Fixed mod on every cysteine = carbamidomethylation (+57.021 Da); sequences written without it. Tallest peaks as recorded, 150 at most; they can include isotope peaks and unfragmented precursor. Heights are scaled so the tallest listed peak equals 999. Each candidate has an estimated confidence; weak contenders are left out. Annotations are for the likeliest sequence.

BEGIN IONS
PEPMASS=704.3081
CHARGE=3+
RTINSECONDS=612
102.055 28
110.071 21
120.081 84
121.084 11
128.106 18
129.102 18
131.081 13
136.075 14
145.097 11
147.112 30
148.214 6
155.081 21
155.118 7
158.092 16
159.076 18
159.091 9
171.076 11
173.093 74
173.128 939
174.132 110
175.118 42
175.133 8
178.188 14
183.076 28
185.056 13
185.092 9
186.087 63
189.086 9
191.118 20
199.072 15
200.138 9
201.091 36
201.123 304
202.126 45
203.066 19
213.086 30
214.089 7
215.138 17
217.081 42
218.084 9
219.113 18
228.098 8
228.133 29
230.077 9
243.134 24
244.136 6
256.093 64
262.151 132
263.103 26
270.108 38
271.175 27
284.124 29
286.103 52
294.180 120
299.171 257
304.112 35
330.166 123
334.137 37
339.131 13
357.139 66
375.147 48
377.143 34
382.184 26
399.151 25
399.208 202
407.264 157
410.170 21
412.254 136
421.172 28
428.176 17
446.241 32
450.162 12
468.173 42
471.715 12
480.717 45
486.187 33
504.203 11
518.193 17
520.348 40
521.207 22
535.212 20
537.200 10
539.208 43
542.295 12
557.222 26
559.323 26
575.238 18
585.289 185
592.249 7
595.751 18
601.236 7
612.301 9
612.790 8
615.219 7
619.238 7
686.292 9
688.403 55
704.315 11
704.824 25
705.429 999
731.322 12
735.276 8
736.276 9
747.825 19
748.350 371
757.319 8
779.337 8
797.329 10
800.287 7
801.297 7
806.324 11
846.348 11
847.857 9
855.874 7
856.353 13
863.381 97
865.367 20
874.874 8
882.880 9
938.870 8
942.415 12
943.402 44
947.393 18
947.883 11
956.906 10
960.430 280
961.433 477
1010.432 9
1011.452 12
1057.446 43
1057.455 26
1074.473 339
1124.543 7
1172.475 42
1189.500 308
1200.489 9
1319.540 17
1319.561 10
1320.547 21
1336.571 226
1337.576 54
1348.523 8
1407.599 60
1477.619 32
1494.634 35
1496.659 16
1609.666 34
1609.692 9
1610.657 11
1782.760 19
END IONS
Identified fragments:
ion	m/z
y1 +R	175.118
y2 +S	262.151
y3 +H	399.208
y4 +W	585.289
y5 +Y	748.350
y6 +D	863.381
y7 +P	960.430
y7(2+)	480.717
y8 +N	1074.473
y9 +D	1189.500
y10 +F	1336.571
y11 +A	1407.599
y12 +S	1494.634
y12(2+)	747.825
y13 +D	1609.666
b2 +SL	201.123
b3 +E	330.166
y1-NH3	158.092
y3-NH3	382.184
y5-NH3	731.322
y6-NH3	846.348
y7-H2O	942.415
y7-NH3	943.402
y7-H2O(2+)	471.715
y8-NH3	1057.446
y9-NH3	1172.475
y10-NH3	1319.540
y12-NH3	1477.619
y16-NH3(2+)	947.393
b7-H2O	686.292
a2	173.128
internal SA-CO	131.081
internal AT-CO	145.097
internal AT-H2O	155.081
internal SA	159.076
internal AT	173.093
internal DS-H2O	185.056
internal PD-CO	185.092
internal TD-CO	189.086
internal AF-CO	191.118
internal TD-H2O	199.072
internal DS	203.066
internal PD	213.086
internal LE-CO	215.138
internal TD	217.081
internal AF	219.113
internal DN	230.077
internal LE	243.134
internal FD	263.103
internal TDS-H2O	286.103
internal TDS	304.112
internal AFD	334.137
internal FDN	377.143
internal DSAF	421.172
E immonium	102.055
H immonium	110.071
F immonium	120.081
Y immonium	136.075
W immonium	159.091
F immonium isotope	121.084
a2 isotope	174.132
a2 2nd isotope	175.133
b2 isotope	202.126
internal PD isotope	214.089
internal TD isotope	218.084
internal LE isotope	244.136
y10-NH3 isotope	1320.547
y10 isotope	1337.576
y13 isotope	1610.657
Peptide call: SLEATDSAFDNPDYWHSR (confident, 99%)
Precursor mass error: -0.2 ppm; Bond coverage: 15 of 17; Residues whose order the peaks leave open: S1-L2, A4-T5

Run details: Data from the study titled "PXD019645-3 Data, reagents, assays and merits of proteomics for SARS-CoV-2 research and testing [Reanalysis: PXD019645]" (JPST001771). The sample: material: cells. The protease used was trypsin. What were the spectra measured on? Orbitrap Fusion Lumos.